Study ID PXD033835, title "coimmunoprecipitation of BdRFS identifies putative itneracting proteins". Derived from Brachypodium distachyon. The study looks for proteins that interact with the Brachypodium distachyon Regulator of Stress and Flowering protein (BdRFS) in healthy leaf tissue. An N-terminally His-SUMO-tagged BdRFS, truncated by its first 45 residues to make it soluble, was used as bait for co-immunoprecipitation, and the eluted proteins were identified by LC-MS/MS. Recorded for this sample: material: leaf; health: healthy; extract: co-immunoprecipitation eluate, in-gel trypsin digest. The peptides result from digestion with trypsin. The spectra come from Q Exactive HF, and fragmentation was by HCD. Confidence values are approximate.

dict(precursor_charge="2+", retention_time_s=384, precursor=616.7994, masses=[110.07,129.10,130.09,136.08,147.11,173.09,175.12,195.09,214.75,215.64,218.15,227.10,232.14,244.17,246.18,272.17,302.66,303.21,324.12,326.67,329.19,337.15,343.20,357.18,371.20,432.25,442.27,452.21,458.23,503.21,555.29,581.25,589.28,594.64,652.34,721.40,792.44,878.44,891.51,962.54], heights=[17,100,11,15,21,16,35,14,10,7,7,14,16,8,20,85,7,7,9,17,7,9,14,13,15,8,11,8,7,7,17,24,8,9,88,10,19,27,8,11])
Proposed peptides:
1) (pyro)-QDKPEPPPEGR, 99%
Chemical formula: C53H81N15O19
Calculated mass: 1231.5833 Da
Error: +0.8 ppm
Intensity explained: 33%
Bonds covered: 7 of 10
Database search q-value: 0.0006
Peak labels: y1+ at 175.12, y2+ at 232.14, y4+ at 458.23, y5+ at 555.29, y6+ at 652.34, y6++ at 326.67, y8+ at 878.44, b4+ at 452.21, b5+ at 581.25, b3-H2O+ at 337.15